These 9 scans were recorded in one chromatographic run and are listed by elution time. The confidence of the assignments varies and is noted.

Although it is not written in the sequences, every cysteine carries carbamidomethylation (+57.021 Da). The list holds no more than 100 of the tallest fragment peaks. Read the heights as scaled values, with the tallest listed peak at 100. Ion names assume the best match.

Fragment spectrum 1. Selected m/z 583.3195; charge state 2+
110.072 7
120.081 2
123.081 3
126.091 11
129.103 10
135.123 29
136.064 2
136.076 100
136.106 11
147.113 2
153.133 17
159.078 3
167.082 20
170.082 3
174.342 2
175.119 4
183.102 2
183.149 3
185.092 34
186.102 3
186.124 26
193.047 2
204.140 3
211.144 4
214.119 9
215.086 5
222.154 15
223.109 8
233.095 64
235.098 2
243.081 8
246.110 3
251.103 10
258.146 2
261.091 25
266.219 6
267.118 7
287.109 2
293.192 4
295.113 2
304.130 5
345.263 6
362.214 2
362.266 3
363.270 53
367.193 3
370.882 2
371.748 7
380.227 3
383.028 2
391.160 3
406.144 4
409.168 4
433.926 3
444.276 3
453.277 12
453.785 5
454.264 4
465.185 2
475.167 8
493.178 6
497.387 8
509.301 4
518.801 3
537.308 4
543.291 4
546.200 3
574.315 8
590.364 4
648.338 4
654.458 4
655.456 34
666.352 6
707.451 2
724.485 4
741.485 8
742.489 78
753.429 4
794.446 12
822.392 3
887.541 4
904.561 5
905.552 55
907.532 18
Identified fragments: 136.076 is Y immonium; 742.489 is y7; 233.095 is a2; 905.552 is y8; 363.270 is y3; 655.456 is y6; 135.123 is y1-H2O; 261.091 is b2; 153.133 is y1; 222.154 is internal SK(+6); 453.277 is y8++; 136.106 is y1-NH3; 251.103 is internal YS; 223.109 is internal YS-CO; 497.387 is y4; 243.081 is b2-H2O; 574.315 is parent-H2O++; 267.118 is internal MY-CO; 371.748 is y7++; 345.263 is y3-H2O; 493.178 is b4-H2O; 266.219 is y2; 724.485 is y7-H2O; 211.144 is internal PL; 887.541 is y8-H2O; 406.144 is b3-H2O; 293.192 is internal ASK(+6); 183.149 is internal PL-CO; 444.276 is y8-H2O++; 159.078 is internal SA; 246.110 is internal SAS; 518.801 is y9++; 380.227 is internal SASK(+6); 295.113 is internal MY
Best match: EMYSASK(+6)PLK(+6)
Est. probability: 99%
Close rivals: none in contention
Mods: a heavy SILAC label on K7 and a heavy SILAC label on K10; Calculated monoisotopic mass: 1164.6252 Da; Precursor mass error: -0.6 ppm; Intensity explained: 68%

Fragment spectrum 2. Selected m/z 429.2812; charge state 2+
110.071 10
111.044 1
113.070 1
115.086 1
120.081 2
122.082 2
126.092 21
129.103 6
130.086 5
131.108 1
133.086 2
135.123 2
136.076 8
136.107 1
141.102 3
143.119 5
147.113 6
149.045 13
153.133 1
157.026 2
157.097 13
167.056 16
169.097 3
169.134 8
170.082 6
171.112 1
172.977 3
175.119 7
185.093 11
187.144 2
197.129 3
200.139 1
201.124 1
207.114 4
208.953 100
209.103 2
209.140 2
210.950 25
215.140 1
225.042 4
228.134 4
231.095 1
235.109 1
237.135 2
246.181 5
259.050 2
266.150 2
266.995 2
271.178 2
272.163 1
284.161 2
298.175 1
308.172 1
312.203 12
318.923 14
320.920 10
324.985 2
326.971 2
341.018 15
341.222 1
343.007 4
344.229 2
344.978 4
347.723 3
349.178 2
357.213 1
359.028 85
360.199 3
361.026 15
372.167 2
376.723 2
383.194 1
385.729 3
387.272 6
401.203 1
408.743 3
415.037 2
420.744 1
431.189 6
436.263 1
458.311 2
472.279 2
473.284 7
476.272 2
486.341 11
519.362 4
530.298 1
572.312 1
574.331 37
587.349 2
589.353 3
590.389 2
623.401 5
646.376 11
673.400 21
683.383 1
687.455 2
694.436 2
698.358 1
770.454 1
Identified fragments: 143.119 is a2; 519.362 is y5; 344.229 is y7++; 135.123 is y1-H2O; 590.389 is y6; 687.455 is y7; 171.112 is b2; 136.107 is y1-NH3; 153.133 is y1; 436.263 is b5
Best match: VAPAPAVVK(+6)
Est. probability: 35%
Close rivals: none of these (confidence 65%)

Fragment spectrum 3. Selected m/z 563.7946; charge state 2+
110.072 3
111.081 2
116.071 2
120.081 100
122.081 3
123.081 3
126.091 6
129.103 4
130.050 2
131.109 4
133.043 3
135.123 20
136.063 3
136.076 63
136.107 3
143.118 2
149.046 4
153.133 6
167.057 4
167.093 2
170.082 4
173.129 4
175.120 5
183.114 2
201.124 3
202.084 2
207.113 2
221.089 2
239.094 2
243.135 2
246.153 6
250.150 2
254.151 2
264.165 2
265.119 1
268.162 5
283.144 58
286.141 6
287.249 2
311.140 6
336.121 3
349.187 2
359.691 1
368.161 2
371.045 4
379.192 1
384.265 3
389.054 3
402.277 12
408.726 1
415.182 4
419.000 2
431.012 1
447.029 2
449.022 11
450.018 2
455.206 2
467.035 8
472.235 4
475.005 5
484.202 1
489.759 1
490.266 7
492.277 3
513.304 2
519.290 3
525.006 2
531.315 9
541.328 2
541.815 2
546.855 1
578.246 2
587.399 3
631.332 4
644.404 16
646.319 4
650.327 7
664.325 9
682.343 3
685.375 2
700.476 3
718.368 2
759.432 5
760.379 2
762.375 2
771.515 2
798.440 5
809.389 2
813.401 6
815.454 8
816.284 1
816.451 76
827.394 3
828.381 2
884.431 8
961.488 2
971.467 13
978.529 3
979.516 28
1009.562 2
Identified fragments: 120.081 is F immonium; 816.451 is y7; 136.076 is Y immonium; 283.144 is a2; 979.516 is y8; 135.123 is y1-H2O; 644.404 is y5; 402.277 is y3; 531.315 is y4; 490.266 is y8++; 311.140 is b2; 246.153 is internal EK(+6)-H2O; 153.133 is y1; 286.141 is internal GDL; 798.440 is y7-H2O; 759.432 is y6; 268.162 is y2; 415.182 is internal GDLE; 492.277 is internal DLEK(+6); 336.121 is internal YGD; 136.107 is y1-NH3; 384.265 is y3-H2O; 250.150 is y2-H2O; 513.304 is y4-H2O; 264.165 is internal EK(+6); 243.135 is internal LE; 368.161 is b3; 408.726 is y7++; 379.192 is internal EK(+6)D
Best match: FYGDLEK(+6)DK(+6)
Est. probability: 99%
Close rivals: none in contention
Mods: a heavy SILAC label on K7 and a heavy SILAC label on K9; Calculated monoisotopic mass: 1125.5745 Da; Precursor mass error: +0.1 ppm; Intensity explained: 66%

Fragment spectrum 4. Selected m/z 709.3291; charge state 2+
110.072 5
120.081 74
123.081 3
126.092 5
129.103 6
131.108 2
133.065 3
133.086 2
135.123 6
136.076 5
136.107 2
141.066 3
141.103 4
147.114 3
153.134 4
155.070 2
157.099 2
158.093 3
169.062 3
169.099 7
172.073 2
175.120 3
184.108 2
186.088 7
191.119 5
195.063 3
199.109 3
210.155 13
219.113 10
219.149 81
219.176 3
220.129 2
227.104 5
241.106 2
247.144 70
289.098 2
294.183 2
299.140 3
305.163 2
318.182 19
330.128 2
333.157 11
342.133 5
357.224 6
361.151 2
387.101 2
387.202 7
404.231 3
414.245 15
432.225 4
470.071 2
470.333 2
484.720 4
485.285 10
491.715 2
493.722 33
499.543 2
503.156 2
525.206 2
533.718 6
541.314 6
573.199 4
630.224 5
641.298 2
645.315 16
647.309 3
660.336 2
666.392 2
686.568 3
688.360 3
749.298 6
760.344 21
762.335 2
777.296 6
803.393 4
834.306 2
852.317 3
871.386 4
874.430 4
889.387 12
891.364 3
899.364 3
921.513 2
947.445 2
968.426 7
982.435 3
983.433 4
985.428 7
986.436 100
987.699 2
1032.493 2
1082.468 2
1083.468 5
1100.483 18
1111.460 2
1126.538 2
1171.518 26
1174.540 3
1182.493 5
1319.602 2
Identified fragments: 986.436 is y9; 219.149 is a2; 120.081 is F immonium; 247.144 is b2; 493.722 is y9++; 1171.518 is y11; 760.344 is y7; 318.182 is b3; 1100.483 is y10; 645.315 is y6; 414.245 is y4; 210.155 is y2; 889.387 is y8; 333.157 is internal FAN; 485.285 is y5; 219.113 is internal FA; 186.088 is internal AN; 968.426 is y9-H2O; 135.123 is y1-H2O; 357.224 is y3; 227.104 is internal PE; 342.133 is internal PED; 630.224 is internal PEDCAG; 191.119 is internal FA-CO; 432.225 is b4; 484.720 is y9-H2O++; 153.134 is y1; 573.199 is internal PEDCA; 158.093 is internal AN-CO; 404.231 is a4; 199.109 is internal PE-CO; 1082.468 is y10-H2O; 641.298 is b6-NH3; 136.107 is y1-NH3; 289.098 is internal CAG
Best match: VFANPEDCAGFGK(+6)
Est. probability: 99%
Close rivals: none in contention
Mods: a heavy SILAC label on K13; Calculated monoisotopic mass: 1416.6439 Da; Precursor mass error: -0.2 ppm; Intensity explained: 75%

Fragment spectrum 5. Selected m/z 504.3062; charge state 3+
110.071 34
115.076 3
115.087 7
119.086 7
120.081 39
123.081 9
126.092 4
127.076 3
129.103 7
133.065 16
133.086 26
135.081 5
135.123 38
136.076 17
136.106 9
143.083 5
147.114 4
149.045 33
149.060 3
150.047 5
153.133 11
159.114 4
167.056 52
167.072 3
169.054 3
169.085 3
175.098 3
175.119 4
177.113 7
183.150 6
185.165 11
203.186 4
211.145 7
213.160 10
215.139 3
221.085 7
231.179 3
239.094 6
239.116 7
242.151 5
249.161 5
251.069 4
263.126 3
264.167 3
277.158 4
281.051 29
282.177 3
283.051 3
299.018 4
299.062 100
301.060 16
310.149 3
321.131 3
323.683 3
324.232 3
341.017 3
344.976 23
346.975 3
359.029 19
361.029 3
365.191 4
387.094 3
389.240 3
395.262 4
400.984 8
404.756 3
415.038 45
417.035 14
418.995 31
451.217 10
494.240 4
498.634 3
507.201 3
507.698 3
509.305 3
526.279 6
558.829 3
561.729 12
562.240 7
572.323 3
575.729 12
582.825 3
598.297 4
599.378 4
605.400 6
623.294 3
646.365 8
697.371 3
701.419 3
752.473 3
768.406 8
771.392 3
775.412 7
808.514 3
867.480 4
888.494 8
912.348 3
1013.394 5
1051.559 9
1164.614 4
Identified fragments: 135.123 is y1-H2O; 110.071 is H immonium; 136.076 is Y immonium; 153.133 is y1; 136.106 is y1-NH3; 1051.559 is y8; 646.365 is y5; 888.494 is y7; 775.412 is y6; 526.279 is y8++; 395.262 is y3; 509.305 is y4; 582.825 is y9++; 282.177 is y2; 498.634 is parent-NH3+++; 558.829 is b9++; 323.683 is y5++; 264.167 is y2-H2O; 231.179 is b2-NH3
Best match: K(+6)LVLYLEHNLEK(+6)
Est. probability: 98%
Close rivals: none in contention
Mods: a heavy SILAC label on K1 and a heavy SILAC label on K12; Calculated monoisotopic mass: 1509.8958 Da; Precursor mass error: +0.7 ppm; Intensity explained: 18%

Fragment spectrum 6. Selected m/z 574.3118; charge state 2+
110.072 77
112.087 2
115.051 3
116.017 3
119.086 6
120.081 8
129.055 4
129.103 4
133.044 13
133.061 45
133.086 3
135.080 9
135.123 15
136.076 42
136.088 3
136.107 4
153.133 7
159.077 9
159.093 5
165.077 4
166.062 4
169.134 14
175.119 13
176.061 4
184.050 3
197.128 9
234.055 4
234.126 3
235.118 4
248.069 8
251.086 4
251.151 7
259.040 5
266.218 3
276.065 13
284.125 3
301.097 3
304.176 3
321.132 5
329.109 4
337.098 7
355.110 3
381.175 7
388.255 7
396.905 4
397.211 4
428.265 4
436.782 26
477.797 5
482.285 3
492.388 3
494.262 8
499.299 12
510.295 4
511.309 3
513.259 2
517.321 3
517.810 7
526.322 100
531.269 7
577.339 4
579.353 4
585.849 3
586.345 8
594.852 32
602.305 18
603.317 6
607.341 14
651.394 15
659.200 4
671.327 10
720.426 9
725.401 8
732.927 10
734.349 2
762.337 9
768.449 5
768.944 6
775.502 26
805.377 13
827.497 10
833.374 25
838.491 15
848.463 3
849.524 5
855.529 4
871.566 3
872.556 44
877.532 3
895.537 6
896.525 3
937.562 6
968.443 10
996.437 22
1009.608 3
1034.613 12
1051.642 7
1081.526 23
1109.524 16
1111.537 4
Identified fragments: 872.556 is y8; 775.502 is y7; 436.782 is y8++; 135.123 is y1-H2O; 133.044 is C(cam) immonium; 276.065 is b2; 248.069 is a2; 388.255 is y7++; 153.133 is y1; 428.265 is y8-NH3++; 855.529 is y8-NH3; 136.107 is y1-NH3; 355.110 is b3-H2O; 266.218 is y2; 492.388 is y4
Best match: DCPPADLIIK(+6)
Est. probability: 60%
Close rivals: none of these (confidence 40%)

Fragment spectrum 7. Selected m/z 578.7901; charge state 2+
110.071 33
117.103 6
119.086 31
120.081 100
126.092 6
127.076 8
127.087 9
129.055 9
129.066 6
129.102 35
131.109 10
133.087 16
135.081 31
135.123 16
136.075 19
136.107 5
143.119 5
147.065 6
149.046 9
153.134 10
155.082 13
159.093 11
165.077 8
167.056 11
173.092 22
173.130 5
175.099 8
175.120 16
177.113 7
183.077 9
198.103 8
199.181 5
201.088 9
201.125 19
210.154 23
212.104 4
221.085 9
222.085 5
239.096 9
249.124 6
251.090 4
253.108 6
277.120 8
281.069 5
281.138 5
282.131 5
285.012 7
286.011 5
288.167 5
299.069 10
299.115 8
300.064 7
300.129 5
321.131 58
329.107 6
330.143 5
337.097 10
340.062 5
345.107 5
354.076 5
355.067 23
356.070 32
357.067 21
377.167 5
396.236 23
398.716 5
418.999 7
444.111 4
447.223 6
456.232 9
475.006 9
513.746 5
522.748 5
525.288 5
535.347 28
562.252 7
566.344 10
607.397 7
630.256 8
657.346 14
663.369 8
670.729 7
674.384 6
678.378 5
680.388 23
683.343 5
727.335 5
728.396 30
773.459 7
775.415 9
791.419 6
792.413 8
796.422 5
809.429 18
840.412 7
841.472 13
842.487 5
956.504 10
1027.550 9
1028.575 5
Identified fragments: 120.081 is F immonium; 396.236 is y3; 680.388 is y6; 210.154 is y2; 173.092 is a2; 809.429 is y7; 135.123 is y1-H2O; 159.093 is W immonium; 956.504 is y8; 153.134 is y1; 566.344 is y5; 183.077 is b2-H2O; 1027.550 is y9; 201.088 is b2; 663.369 is y6-NH3; 792.413 is y7-NH3; 630.256 is b6-H2O; 791.419 is y7-H2O; 136.107 is y1-NH3; 330.143 is b3-H2O
Best match: EAFENGLWGK(+6)
Est. probability: 99%
Close rivals: none in contention
Mods: a heavy SILAC label on K10; Calculated monoisotopic mass: 1155.5656 Da; Precursor mass error: +0.0 ppm; Intensity explained: 28%

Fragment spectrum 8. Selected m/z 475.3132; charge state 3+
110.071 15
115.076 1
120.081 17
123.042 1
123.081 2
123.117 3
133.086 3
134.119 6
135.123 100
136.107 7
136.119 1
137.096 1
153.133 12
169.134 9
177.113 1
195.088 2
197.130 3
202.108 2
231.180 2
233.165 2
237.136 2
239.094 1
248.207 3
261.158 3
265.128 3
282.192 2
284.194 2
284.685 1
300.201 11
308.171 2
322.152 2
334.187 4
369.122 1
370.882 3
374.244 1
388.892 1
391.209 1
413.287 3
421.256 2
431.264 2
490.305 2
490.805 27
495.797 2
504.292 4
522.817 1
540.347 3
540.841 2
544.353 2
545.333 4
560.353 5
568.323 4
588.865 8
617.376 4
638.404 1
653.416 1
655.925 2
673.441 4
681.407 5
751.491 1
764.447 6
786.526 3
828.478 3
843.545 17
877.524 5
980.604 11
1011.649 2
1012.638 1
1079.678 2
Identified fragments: 135.123 is y1-H2O; 490.805 is y8++; 843.545 is y7; 120.081 is F immonium; 110.071 is H immonium; 153.133 is y1; 980.604 is y8; 300.201 is y2; 169.134 is internal PV-CO; 588.865 is y10++; 136.107 is y1-NH3; 560.353 is y4; 504.292 is internal PVHGL; 617.376 is internal PVHGLI; 334.187 is internal PVH; 673.441 is y5; 540.347 is y9++; 413.287 is y3; 248.207 is b2; 197.130 is internal PV; 786.526 is y6; 261.158 is internal IF; 655.925 is y11++; 308.171 is internal HGL; 421.256 is internal HGLI; 282.192 is b5-H2O++; 233.165 is internal IF-CO; 237.136 is internal VH; 231.180 is b2-NH3; 1011.649 is b9; 431.264 is internal GLIF; 1079.678 is y9; 195.088 is internal HG; 391.209 is internal PVHG; 751.491 is b7; 374.244 is internal LIF; 638.404 is b6
Best match: LK(+6)PVHGLIFLFK(+6)
Est. probability: 99%
Close rivals: none in contention
Mods: a heavy SILAC label on K2 and a heavy SILAC label on K12; Calculated monoisotopic mass: 1422.9154 Da; Precursor mass error: +1.7 ppm; Intensity explained: 80%

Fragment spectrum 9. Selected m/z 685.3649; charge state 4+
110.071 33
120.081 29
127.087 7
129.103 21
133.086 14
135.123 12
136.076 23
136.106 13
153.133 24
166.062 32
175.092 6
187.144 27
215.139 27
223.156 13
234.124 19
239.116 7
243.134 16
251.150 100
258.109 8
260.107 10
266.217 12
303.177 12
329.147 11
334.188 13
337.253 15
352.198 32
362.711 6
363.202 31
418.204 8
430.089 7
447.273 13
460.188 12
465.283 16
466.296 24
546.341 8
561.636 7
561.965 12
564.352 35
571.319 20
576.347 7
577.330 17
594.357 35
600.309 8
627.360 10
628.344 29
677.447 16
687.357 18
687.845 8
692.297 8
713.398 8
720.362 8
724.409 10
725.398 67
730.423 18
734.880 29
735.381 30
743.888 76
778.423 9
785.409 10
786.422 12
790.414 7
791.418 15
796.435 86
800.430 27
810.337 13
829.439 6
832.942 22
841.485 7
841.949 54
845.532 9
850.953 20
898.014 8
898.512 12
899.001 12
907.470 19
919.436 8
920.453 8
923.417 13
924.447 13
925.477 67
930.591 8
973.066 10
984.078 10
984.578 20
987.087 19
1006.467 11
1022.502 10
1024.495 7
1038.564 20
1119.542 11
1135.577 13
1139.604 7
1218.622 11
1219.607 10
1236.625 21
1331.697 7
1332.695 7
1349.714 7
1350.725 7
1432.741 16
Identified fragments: 251.150 is b2; 796.435 is y7; 743.888 is b13++; 925.477 is y8; 725.398 is y6; 841.949 is b15-H2O++; 564.352 is b5; 594.357 is y5; 110.071 is H immonium; 352.198 is b3; 363.202 is y6++; 735.381 is b13-NH3++; 734.880 is b13-H2O++; 187.144 is internal TI-CO; 215.139 is internal TI; 800.430 is b14++; 153.133 is y1; 466.296 is y4; 850.953 is b15++; 1038.564 is y9; 907.470 is y8-H2O; 577.330 is y5-NH3; 465.283 is b4; 243.134 is internal LE; 791.418 is b14-H2O++; 337.253 is y3; 136.106 is y1-NH3; 223.156 is a2; 447.273 is b4-H2O; 334.188 is b3-H2O; 266.217 is y2; 135.123 is y1-H2O; 460.188 is internal EAMQ; 329.147 is internal QEA; 1022.502 is y18-H2O++; 260.107 is internal MQ; 845.532 is b8-H2O; 778.423 is y7-H2O; 258.109 is internal QE; 546.341 is b5-H2O; 1139.604 is y10; 1350.725 is y12-H2O 13C; 1349.714 is y12-H2O; 239.116 is internal HT; 576.347 is y5-H2O
Best match: IHTIVISVQHNEDITLEAMQEALK(+6)
Est. probability: 99%
Close rivals: none in contention
Mods: a heavy SILAC label on K24; Calculated monoisotopic mass: 2737.4416 Da; Precursor mass error: -4.0 ppm; Intensity explained: 62%

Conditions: Organism(s): Mus musculus. Sample conditions: material: liver; genotype: Acsf3 knockdown (sh-Acsf3); time: 21 hour; extract: anti-malonyl-lysine antibody enrichment; spike-in: heavy SILAC liver reference mix. For digestion, trypsin was used. Instrument used: Orbitrap Exploris 480. Fragmentation used: HCD.